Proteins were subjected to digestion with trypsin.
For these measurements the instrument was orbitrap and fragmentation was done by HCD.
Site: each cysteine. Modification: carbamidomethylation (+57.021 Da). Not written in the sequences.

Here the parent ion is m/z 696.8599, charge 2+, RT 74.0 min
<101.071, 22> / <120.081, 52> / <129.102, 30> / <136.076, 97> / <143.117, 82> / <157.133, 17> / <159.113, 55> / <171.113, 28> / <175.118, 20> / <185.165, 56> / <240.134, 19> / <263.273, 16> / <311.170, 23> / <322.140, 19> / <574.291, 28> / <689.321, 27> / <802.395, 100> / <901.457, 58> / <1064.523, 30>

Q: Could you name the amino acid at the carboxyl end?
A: Residue: arginine (R).

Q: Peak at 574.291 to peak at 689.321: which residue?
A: The residue mass of aspartate (D) is 115.027, which matches the gap of 115.030.

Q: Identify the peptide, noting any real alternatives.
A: GISAYVLDGDNLR [near certain, 99%]

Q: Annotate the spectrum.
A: immonium Y at 136.076 | a2 at 143.117 | b2 at 171.113 | y1 at 175.118 | b3-H2O at 240.134 | b4-H2O at 311.170 | int. SAY at 322.140 | y5 at 574.291 | y6 at 689.321 | y7 at 802.395 | y8 at 901.457 | y9 at 1064.523

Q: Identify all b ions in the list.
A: b2.

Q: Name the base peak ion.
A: It is y7 at m/z 802.395: the last 7 residues (LDGDNLR), charge 1+.

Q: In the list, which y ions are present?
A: y1, y5, y6, y7, y8 and y9.